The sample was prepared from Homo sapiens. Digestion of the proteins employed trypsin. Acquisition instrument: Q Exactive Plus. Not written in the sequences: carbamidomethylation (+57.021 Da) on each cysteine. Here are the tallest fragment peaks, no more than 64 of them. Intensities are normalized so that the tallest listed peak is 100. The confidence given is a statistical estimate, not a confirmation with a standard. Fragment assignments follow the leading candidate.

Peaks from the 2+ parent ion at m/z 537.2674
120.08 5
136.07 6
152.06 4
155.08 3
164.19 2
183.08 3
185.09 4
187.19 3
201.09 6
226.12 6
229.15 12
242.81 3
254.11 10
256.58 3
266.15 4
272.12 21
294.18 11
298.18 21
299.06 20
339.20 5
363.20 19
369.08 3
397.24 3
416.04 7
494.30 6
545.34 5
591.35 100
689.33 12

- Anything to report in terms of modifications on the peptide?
  Modified: yes (phosphorylation on S8).

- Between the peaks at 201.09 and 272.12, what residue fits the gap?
  That is a gap of 71.03, so it matches alanine (A) (residue mass 71.04).

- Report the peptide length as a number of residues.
  Residue count: 10.

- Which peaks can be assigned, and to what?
  b2-H2O at 183.08 | b2 at 201.09 | y2 at 229.15 | b3-H2O at 254.11 | b3 at 272.12 | int(PPV) at 294.18 | y3-H3PO4 at 298.18 | y4-H3PO4 at 397.24 | y5-H3PO4 at 494.30 | y6-H3PO4 at 591.35 | y6 at 689.33

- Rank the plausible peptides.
  1) EAALPPVS[Phospho]PL [0.99]

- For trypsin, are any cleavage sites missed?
  No.